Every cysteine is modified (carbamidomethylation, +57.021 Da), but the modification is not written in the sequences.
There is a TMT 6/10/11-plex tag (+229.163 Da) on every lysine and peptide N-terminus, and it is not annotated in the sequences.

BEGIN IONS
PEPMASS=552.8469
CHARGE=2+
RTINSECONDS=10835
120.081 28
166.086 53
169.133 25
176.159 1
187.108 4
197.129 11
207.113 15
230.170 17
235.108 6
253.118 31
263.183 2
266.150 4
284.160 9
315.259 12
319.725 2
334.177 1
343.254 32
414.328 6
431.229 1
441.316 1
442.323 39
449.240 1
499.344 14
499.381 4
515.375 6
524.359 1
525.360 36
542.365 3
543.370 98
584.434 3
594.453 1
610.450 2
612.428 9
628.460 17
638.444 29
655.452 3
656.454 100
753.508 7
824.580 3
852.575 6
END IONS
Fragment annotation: {"y1 +F": 166.086, "y2 +S": 253.118, "y4 +PV": 449.240, "b1 +L": 343.254, "b2 +V": 442.323, "b3 +T": 543.370, "b4 +L": 656.454, "b5 +P": 753.508, "b6 +V": 852.575, "y2-H2O": 235.108, "y3-H2O": 334.177, "y4-H2O": 431.229, "b3-H2O": 525.360, "b4-H2O": 638.444, "a1": 315.259, "a2": 414.328, "a3": 515.375, "a4": 628.460, "a6": 824.580, "int PV-CO": 169.133, "int VS": 187.108, "int PV": 197.129, "int PVS-H2O": 266.150, "int PVS": 284.160, "imm F": 120.081, "intact tag": 230.170}
ID: LVTLPVSF
Match confidence: 99%
Also possible: none found
Precursor mass error: -0.1 ppm | Backbone bonds with an ion: 7 of 7 | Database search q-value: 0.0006 | Organism: Homo sapiens | Neutral mass: 1103.679 Da | Specificity: one end was not made by the enzyme

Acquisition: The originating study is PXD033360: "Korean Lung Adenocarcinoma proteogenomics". Sample organism: Homo sapiens. Sample conditions: material: lung tissue; clinical group: never-smoker lung adenocarcinoma without EGFR or ALK alteration; extract: tryptic peptides, high-pH reversed-phase fraction, global proteome; fraction: 2. Digestion: trypsin. These are HCD spectra acquired on Q Exactive.